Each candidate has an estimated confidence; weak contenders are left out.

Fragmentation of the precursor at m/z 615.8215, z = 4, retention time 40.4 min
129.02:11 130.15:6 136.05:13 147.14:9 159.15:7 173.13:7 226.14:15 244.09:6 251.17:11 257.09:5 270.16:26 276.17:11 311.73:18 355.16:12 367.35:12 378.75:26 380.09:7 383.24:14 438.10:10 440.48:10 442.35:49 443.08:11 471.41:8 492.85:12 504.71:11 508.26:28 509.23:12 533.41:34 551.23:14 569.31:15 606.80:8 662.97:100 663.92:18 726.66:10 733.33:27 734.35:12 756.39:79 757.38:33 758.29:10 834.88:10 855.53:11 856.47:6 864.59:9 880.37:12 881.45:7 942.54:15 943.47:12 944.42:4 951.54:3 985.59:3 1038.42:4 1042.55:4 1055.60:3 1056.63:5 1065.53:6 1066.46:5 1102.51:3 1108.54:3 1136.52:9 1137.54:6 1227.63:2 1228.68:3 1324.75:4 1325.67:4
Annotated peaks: 251.17 b2 | 367.35 b6++ | 378.75 y7++ | 380.09 b3 | 442.35 y13+++ | 504.71 b8++ | 508.26 b4 | 509.23 b4 13C | 533.41 b9++ | 662.97 y13++ | 733.33 b6 | 734.35 b6 13C | 756.39 y7 | 757.38 y7 13C | 855.53 y8 | 856.47 y8 13C | 864.59 y17++ | 880.37 b7 | 881.45 b7 13C | 942.54 y9 | 1055.60 y10 | 1065.53 b9 | 1066.46 b9 13C | 1108.54 a10 | 1136.52 b10 | 1137.54 b10 13C | 1227.63 y12 | 1324.75 y13
Peptide call: LHEQPQFQGAPGDLSVPAVEKGR
Posterior probability: 0.99
Chemical formula: C108H170N32O34; Calculated mass: 2459.2557 Da; Precursor mass error: +0.5 ppm; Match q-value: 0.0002; Source protein: Regulating synaptic membrane exocytosis protein 2 (Rims2, Q9EQZ7); Residues: 223-245; Species: Mus musculus; Stretches of unproven order: L1-H2, P5-Q6, G12-D13, P17-R23

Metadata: Sample source (organism): Mus musculus. Conditions of this sample: strain: Swiss; material: brain synaptic membrane fraction; time: postnatal day 15; extract: co-immunoprecipitation, on-bead tryptic digest. Peptides were generated by digestion with trypsin. Instrument = Orbitrap Fusion; fragmentation = HCD. Expect fragment mass errors of up to 0.5 m/z.